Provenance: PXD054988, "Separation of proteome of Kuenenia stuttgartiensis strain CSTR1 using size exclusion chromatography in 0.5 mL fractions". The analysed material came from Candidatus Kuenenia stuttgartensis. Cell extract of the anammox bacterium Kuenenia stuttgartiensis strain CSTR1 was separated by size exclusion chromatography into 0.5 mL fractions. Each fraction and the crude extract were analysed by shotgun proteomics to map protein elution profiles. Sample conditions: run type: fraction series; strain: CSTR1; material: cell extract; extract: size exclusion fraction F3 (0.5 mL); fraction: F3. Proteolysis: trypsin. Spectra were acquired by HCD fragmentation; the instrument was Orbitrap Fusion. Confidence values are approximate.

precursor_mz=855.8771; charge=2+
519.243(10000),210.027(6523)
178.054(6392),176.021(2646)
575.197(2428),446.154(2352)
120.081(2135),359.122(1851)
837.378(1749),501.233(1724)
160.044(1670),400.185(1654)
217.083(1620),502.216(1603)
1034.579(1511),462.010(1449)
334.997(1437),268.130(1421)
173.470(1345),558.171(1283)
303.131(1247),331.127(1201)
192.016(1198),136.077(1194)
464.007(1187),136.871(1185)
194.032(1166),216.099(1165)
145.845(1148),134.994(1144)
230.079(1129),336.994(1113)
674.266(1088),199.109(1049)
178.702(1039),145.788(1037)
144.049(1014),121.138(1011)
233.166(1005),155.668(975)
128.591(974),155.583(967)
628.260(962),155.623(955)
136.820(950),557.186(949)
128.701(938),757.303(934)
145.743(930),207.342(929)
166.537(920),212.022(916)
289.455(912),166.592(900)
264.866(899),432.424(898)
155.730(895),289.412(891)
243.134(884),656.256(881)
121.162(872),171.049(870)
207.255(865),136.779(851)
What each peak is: y5 = 519.243, b5 = 575.197, b4 = 446.154, imm F = 120.081, int NDE = 359.122, y8 = 837.378, y5-H2O = 501.233, int NPTS = 400.185, b2 = 217.083, y5-NH3 = 502.216, b5-NH3 = 558.171, a3 = 303.131, b3 = 331.127, y2-H2O = 216.099, b6 = 674.266, b5-H2O = 557.186, b6-H2O = 656.256
Leading candidate: DTNDEVSLFGNPTSNT
Est. probability: 0.90
PTMs: none
Matched intensity: 36%
Organism: Kuenenia stuttgartiensis
Neutral mass: 1709.740 Da
Termini: one end was not made by the enzyme
Residues whose order the peaks leave open: D1-T2, S7-L8, F9-N11, P12-T16